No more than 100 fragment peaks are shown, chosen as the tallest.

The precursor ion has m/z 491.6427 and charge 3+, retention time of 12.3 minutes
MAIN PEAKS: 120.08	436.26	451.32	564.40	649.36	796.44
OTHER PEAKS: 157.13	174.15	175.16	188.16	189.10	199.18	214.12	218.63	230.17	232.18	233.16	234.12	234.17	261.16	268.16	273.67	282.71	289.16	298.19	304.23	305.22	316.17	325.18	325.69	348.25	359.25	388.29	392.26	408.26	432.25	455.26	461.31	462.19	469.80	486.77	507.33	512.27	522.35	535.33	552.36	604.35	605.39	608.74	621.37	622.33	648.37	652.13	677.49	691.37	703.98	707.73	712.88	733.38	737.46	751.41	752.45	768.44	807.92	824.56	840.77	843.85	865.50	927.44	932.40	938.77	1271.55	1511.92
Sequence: (+304.21)-MVNFLLK(+304.21)
Confidence: 0.99
Modified residues: a TMTpro tag on the N-terminus and a TMTpro tag on K7 | Mass error: -1.3 ppm | Bond coverage: 6 of 6 | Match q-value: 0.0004 | Neutral mass: 1471.906 Da | Order taken from the database: none
Fragment matches:
  120.08 imm(F)
  214.12 internal VN
  233.16 internal FL-CO
  261.16 internal FL
  282.71 y2(2+)
  305.22 cleaved tag
  408.26 a1
  436.26 b1
  451.32 y1
  469.80 y5(2+)
  507.33 a2
  535.33 b2
  564.40 y2
  621.37 a3
  649.36 b3
  677.49 y3
  768.44 a4
  796.44 b4
  824.56 y4

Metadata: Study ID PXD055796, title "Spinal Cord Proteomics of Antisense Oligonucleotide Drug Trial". organism=Homo sapiens. Digestion enzyme: trypsin. Instrument used: Orbitrap Astral. Fragmentation used: HCD.